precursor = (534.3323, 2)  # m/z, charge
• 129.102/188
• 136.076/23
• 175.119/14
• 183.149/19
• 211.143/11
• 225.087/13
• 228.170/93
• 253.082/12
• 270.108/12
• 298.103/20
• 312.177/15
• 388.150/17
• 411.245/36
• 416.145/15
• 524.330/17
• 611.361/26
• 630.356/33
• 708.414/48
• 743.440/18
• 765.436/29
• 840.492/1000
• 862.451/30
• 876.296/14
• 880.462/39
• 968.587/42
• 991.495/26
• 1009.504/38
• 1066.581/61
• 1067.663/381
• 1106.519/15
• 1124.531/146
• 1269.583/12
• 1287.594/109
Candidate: VKPLLNS(fo)IR 85% / other 15%
Mods: formylation on S7
Elemental formula: C48H86N14O13
Mass error: +0.2 ppm
Explained intensity: 47%
Source protein: Myosin-9 (Myh9, Q8VDD5)
Organism: Mus musculus
Assigned peaks: 175.119 is y1, 211.143 is b2-NH3, 228.170 is b2, 630.356 is y5, 743.440 is y6, 840.492 is y7, 968.587 is y8

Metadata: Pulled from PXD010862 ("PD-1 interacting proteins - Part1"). The sample was sourced from Mus musculus. The study identifies proteins interacting with the coinhibitory receptor PD-1 in primary mouse CD4+ effector T cells by affinity purification of endogenously Twin-Strep-tagged PD-1 followed by mass spectrometry. Cells from PD-1-OST knock-in mice and from wild-type control mice were left unstimulated or treated with pervanadate for 2, 5 or 15 min, in three independent biological replicates. Conditions of this sample: material: CD4+ effector T cells; extract: Strep-Tactin affinity purification of PD-1 complexes. Proteolysis was carried out with trypsin. Instrument used: Orbitrap Fusion Lumos. Peaks come from MaxQuant's processed lists, in which most multiply charged fragments are given as 1+.